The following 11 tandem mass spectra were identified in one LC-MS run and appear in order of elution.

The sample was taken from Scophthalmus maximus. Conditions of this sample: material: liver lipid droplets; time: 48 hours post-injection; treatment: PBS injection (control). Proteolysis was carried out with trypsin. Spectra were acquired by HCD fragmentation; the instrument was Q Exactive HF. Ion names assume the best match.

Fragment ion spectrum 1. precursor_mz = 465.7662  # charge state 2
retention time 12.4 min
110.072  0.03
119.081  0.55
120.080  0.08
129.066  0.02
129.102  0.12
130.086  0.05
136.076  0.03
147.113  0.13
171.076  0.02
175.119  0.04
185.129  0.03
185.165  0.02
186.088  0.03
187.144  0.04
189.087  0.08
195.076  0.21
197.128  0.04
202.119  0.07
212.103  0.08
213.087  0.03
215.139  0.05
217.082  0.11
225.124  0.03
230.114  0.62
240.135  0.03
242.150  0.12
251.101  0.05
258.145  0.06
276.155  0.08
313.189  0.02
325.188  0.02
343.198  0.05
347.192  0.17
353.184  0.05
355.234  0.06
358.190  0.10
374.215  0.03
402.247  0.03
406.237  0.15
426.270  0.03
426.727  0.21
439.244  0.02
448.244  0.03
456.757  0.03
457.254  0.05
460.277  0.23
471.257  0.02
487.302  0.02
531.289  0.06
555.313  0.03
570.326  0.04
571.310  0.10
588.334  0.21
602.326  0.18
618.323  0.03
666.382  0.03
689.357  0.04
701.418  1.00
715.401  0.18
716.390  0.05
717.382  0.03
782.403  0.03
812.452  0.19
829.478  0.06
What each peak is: y6+ (701.418) | b2+ (230.114) | y4+ (460.277) | y5+ (588.334) | y7-NH3+ (812.452) | y3+ (347.192) | y7-H2O++ (406.237) | y1+ (147.113) | int QL (242.150) | y1-H2O+ (129.102) | y5-NH3+ (571.310) | y2+ (276.155) | b2-H2O+ (212.103) | a2+ (202.119) | y7+ (829.478) | y2-H2O+ (258.145) | int LQL (355.234) | precursor-NH3++ (457.254) | b3+ (343.198) | y1-NH3+ (130.086) | y5-H2O+ (570.326) | int LA (185.129) | b2-NH3+ (213.087) | int LQLA (426.270) | precursor-H2O++ (456.757) | b3-H2O+ (325.188) | b4+ (471.257) | int QLA (313.189)
Top hit: TQLQLAEK
Reliability: 0.99
Runners-up: none in contention
Likely interfering peptide: ELSDIAQR, charge 2, m/z 466.25; its peaks: y1+ (175.119) | y3+ (374.215) | y4+ (487.302) | y5+ (602.326) | y6+ (689.357)

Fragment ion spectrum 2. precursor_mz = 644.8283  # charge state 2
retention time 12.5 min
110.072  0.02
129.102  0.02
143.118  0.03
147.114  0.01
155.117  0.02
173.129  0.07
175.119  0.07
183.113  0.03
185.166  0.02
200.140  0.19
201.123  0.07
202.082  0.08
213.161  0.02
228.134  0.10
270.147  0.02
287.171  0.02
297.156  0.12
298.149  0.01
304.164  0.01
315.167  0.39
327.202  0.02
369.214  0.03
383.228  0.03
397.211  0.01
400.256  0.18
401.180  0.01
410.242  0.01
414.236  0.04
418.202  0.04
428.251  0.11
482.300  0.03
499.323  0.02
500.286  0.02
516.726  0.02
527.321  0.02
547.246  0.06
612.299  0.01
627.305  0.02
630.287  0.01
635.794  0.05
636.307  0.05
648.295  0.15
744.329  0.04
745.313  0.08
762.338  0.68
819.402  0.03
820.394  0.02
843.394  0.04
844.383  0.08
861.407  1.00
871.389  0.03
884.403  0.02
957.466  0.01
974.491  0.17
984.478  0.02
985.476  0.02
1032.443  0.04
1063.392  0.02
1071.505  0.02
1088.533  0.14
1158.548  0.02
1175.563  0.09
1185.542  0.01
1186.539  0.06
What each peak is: y7+ (861.407) | y6+ (762.338) | b3+ (315.167) | int NI-CO (200.140) | a4+ (400.256) | y8+ (974.491) | y5+ (648.295) | y9+ (1088.533) | b3-H2O+ (297.156) | b4+ (428.251) | int NI (228.134) | y10+ (1175.563) | y6-NH3+ (745.313) | y7-NH3+ (844.383) | int SN (202.082) | y1+ (175.119) | a2+ (173.129) | b2+ (201.123) | y4+ (547.246) | y3+ (418.202) | y7-H2O+ (843.394) | y6-H2O+ (744.329) | int SNIV (414.236) | b2-H2O+ (183.113) | int NIV (327.202) | b5+ (527.321) | a3+ (287.171) | y10-NH3+ (1158.548) | int IV-CO (185.166) | int IV (213.161) | y9-NH3+ (1071.505) | a5+ (499.323) | y8-NH3+ (957.466) | y2+ (304.164) | b4-H2O+ (410.242) | y3-NH3+ (401.180) | y5-H2O+ (630.287)
Top hit: LSNIVNTENER
Reliability: 0.99
Runners-up: none in contention

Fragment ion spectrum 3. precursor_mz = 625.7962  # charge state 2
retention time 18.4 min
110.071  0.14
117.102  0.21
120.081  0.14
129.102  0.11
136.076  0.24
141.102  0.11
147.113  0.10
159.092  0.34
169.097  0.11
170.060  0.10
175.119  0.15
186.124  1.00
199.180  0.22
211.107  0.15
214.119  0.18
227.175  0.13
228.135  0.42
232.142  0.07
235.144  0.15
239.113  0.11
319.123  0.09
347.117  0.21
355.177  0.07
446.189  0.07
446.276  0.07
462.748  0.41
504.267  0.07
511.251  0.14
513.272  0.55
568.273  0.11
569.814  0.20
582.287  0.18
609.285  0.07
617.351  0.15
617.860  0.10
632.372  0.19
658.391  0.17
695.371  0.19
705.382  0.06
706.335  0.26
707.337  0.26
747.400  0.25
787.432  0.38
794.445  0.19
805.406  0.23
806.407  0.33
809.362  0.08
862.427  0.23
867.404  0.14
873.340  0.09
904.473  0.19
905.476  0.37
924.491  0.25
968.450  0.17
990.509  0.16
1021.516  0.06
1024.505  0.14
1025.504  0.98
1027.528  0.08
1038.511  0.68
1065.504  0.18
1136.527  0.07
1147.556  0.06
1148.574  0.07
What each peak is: immonium W (159.092) | y7+ (706.335) | y8+ (805.406) | b2+ (347.117) | y9+ (904.473) | y1-H2O+ (129.102) | y1+ (147.113) | a2+ (319.123) | b3+ (446.189)
Top hit: WC[Carbamidomethyl]VVGSNEATK
Reliability: 0.90
Runners-up: none in contention
Likely interfering peptide: NVNEVIASGYGK, charge 2, m/z 625.82; its peaks: b2+ (214.119) | y5+ (511.251) | y6+ (582.287) | y7+ (695.371) | y8+ (794.445)

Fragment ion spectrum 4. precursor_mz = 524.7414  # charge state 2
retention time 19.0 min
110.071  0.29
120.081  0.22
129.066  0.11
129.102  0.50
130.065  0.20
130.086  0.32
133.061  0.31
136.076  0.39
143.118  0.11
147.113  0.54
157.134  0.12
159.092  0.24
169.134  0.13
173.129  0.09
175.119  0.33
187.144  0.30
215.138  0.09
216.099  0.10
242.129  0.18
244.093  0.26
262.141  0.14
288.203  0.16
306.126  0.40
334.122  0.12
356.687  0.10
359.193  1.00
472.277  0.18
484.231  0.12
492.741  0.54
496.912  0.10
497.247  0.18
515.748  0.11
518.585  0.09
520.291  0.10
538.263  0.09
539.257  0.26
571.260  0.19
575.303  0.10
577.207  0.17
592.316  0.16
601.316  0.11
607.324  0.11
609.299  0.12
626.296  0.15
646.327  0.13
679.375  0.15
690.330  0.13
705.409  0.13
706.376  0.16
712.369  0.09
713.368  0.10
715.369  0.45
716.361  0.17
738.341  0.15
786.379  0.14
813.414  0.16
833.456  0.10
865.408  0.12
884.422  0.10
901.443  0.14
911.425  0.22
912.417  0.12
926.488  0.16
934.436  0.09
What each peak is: y3+ (359.193) | y1+ (147.113) | precursor-CH4SO++ (492.741) | y1-H2O+ (129.102) | y6+ (715.369) | a2+ (306.126) | y1-NH3+ (130.086) | immonium W (159.092) | y4+ (472.277) | b4+ (577.207) | b5-CH4SO+ (626.296) | y2+ (262.141) | y7+ (901.443) | b2+ (334.122) | y5+ (601.316) | y7-NH3+ (884.422)
Top hit: M[Oxidation]WNELPDK
Reliability: 0.99
Runners-up: none in contention

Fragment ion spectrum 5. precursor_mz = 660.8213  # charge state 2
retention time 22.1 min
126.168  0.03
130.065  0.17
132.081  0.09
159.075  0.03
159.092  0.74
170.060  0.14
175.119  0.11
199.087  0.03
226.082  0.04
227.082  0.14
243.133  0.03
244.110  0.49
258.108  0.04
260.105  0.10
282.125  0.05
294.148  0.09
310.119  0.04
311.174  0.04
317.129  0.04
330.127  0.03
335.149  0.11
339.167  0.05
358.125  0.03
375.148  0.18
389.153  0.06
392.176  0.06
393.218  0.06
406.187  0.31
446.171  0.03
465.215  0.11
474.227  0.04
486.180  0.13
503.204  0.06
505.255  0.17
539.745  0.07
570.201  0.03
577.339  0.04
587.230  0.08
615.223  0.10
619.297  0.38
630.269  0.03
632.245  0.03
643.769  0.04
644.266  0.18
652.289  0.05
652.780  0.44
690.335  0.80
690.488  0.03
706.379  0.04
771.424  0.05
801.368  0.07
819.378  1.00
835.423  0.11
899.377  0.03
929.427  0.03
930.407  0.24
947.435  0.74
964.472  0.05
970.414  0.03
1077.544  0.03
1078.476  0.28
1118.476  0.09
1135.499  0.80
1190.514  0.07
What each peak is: y8-NH3+ (947.435) | y7+ (835.423) | y2+ (294.148) | y3+ (393.218) | y7-CH4SO+ (771.424) | b3-H2O+ (339.167) | y8+ (964.472) | b2-H2O+ (226.082) | y6+ (706.379) | y5+ (577.339) | y8-NH3++ (474.227) | y9+ (1077.544)
Top hit: ENLEEEAIVM[Oxidation]K
Reliability: 0.90
Runners-up: none in contention
Likely interfering peptide: WGMQEANVAC[Carbamidomethyl]R, charge 2, m/z 661.29; its peaks: y1+ (175.119) | b2+ (244.110) | y2+ (335.149) | b3+ (375.148) | y3+ (406.187) | b4+ (503.204) | y4+ (505.255) | y5+ (619.297) | b5+ (632.245) | y6+ (690.335) | y7+ (819.378) | y9+ (1078.476) | y10+ (1135.499)

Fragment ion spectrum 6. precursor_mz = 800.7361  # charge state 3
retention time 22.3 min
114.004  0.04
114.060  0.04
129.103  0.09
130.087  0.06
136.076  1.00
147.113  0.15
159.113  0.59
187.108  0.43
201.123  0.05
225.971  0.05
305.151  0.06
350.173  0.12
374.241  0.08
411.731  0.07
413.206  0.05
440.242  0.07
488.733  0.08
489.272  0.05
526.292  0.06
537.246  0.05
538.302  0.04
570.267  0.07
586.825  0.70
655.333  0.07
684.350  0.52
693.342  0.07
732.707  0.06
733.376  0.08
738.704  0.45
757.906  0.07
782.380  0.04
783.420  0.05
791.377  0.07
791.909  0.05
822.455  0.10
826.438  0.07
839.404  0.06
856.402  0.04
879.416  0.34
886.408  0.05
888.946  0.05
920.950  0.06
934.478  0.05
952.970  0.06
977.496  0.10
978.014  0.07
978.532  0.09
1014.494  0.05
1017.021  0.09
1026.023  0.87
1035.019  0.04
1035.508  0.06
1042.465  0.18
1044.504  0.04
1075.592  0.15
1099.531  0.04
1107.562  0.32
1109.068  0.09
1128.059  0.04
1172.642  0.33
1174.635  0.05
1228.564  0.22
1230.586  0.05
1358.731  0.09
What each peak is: immonium Y (136.076) | y20++ (1026.023) | y11++ (586.825) | a2+ (159.113) | y20+++ (684.350) | y21+++ (738.704) | b2+ (187.108) | y11+ (1172.642) | y21++ (1107.562) | b12+ (1228.564) | y1+ (147.113) | y10+ (1075.592) | b3+ (350.173) | y19++ (977.496) | y7+ (822.455) | y9+ (978.532) | y20-H2O++ (1017.021) | y1-H2O+ (129.103) | y13+ (1358.731) | y3+ (374.241) | y7++ (411.731) | y8++ (440.242) | y16++ (826.438) | y15++ (757.906) | y1-NH3+ (130.087) | y4+ (489.272) | int PSSQH (537.246) | b8+ (886.408) | b11+ (1099.531) | y10++ (538.302)
Top hit: SVYPSSQHGVGEPPVGPHVDVQK
Reliability: 0.99
Runners-up: none in contention

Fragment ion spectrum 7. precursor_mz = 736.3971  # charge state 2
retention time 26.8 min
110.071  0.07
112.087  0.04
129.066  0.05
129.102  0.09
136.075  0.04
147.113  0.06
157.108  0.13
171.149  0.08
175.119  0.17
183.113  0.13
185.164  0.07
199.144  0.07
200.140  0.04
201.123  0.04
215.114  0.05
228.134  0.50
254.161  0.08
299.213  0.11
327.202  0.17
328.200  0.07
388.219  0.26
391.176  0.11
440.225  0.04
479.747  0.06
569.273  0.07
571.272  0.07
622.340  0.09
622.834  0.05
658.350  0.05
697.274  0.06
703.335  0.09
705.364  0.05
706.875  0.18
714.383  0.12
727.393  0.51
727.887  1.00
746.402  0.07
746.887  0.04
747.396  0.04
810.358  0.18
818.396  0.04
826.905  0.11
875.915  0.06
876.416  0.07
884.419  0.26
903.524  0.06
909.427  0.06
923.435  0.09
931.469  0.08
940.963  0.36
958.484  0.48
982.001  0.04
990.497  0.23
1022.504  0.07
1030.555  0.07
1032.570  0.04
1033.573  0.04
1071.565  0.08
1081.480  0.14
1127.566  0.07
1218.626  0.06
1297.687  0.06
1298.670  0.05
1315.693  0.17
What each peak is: precursor-NH3++ (727.887) | precursor-H2O++ (727.393) | y13+ (1315.693) | y1+ (175.119) | y1-H2O+ (157.108) | b2+ (254.161) | b11+ (1127.566) | y3-NH3+ (328.200) | b5+ (569.273) | y9+ (903.524) | y12+ (1218.626) | b9-H2O+ (909.427) | b13+ (1297.687) | y2-NH3+ (215.114) | y13++ (658.350) | y13-NH3+ (1298.670) | y10+ iso1 (1033.573) | immonium R-NH3 (112.087) | b4+ (440.225) | y10+ (1032.570)
Top hit: RPGEEGTVTSLLGR
Reliability: 0.90
Runners-up: none in contention
Likely interfering peptide: GAVVIDC[Carbamidomethyl]GINHIPDETKPSGK, charge 3, m/z 736.37; its peaks: b2+ (129.066) | y1+ (147.113) | b3+ (228.134) | b4+ (327.202) | y4+ (388.219) | y7+ (746.402) | y9+ (958.484) | y10+ (1071.565)

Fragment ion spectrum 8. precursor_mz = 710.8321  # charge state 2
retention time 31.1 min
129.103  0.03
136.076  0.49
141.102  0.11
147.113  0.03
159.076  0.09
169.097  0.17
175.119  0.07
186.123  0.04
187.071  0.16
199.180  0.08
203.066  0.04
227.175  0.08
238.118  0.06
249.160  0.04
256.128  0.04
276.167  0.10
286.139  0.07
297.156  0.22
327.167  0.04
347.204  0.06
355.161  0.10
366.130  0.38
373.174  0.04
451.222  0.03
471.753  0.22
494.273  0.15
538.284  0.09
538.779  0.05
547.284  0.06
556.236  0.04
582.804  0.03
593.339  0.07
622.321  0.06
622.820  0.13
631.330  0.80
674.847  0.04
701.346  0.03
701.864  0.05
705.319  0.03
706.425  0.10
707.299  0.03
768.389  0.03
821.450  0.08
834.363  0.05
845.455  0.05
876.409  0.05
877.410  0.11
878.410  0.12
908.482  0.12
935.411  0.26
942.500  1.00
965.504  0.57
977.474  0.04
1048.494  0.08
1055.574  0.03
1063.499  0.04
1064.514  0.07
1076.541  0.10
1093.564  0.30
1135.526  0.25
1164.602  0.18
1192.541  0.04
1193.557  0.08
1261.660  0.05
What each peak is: y7+ (935.411) | y9+ (1135.526) | b2+ (187.071) | b4-H2O+ (355.161) | a2+ (159.076) | y8+ (1048.494) | b3+ (286.139) | y6+ (834.363) | b4+ (373.174) | y5+ (705.319) | y1+ (147.113) | y1-H2O+ (129.103)
Top hit: DAVSITEDEQWK
Reliability: 0.90
Runners-up: none in contention

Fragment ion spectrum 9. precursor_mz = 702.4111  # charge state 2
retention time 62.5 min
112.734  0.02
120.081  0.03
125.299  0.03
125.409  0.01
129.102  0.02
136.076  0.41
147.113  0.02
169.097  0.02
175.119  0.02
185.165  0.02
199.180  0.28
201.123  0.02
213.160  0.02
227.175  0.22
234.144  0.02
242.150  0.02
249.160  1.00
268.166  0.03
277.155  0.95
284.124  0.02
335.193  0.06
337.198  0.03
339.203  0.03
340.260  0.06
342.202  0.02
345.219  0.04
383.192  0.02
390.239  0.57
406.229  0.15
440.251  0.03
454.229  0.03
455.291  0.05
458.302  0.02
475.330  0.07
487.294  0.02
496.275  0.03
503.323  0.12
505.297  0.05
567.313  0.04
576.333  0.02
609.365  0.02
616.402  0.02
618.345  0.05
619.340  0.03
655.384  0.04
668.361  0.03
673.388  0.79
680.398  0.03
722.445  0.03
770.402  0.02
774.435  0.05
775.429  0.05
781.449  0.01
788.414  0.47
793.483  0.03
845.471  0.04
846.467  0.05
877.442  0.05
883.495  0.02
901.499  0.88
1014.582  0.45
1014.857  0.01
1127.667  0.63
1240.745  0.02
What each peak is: a2+ (249.160) | b2+ (277.155) | y9+ (901.499) | y7+ (673.388) | y11+ (1127.667) | b3+ (390.239) | y8+ (788.414) | y10+ (1014.582) | immonium Y (136.076) | int IL-CO (199.180) | int IL (227.175) | y4+ (406.229) | b4+ (503.323) | a4+ (475.330) | y3+ (335.193) | int ILI (340.260) | y5+ (505.297) | y7++ (337.198) | int PAVA (339.203) | int PAV (268.166) | int PAVAT (440.251) | y1-H2O+ (129.102) | y9-H2O+ (883.495) | y8-H2O+ (770.402) | y1+ (147.113) | int PA (169.097) | int DPAV (383.192) | y6+ (576.333) | int ILD (342.202) | y12+ (1240.745) | y2+ (234.144) | b5+ (616.402) | int DPA (284.124) | int AVA (242.150)
Top hit: YILILDPAVATSK
Reliability: 0.99
Runners-up: none in contention

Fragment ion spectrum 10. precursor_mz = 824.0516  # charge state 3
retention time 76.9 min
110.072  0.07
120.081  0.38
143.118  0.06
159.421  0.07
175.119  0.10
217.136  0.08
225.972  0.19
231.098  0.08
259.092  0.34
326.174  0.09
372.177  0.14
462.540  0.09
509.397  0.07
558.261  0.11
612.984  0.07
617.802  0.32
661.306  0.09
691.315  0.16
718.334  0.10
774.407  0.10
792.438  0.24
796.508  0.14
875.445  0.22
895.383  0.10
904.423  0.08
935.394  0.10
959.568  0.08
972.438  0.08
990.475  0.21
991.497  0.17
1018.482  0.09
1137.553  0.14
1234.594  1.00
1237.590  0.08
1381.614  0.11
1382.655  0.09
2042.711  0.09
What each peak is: y10+ (1234.594) | immonium F (120.081) | b2+ (259.092) | y10++ (617.802) | y7+ (875.445) | b9+ (990.475) | y11++ (691.315) | y9+ (1137.553) | b3+ (372.177) | y11+ (1381.614) | b5-H2O+ (558.261) | y6+ (774.407) | y1+ (175.119) | int PVMSVM[Oxidation] (661.306) | b9-H2O+ (972.438) | a2+ (231.098)
Top hit: EEIFGPVMSVM[Oxidation]PFDTEEEVLR
Reliability: 0.85
Runners-up: none in contention

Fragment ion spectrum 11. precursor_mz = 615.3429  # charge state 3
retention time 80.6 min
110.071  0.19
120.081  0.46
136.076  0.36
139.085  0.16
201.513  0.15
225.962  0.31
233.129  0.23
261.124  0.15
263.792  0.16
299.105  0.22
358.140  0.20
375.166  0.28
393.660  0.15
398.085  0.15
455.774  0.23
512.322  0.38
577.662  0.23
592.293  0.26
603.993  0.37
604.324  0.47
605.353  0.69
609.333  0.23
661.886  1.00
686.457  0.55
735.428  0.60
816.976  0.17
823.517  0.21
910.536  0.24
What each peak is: y12++ (661.886) | y11++ (605.353) | y13++ (735.428) | y6+ (686.457) | immonium F (120.081) | y9++ (512.322) | immonium Y (136.076) | b3+ (375.166) | y8+ (910.536) | int PY-CO (233.129) | precursor-H2O+++ (609.333) | y8++ (455.774) | y7+ (823.517) | b3-NH3+ (358.140) | immonium H (110.071) | int PY (261.124)
Top hit: NPYFLADLSHAITLLR
Reliability: 0.90
Runners-up: none in contention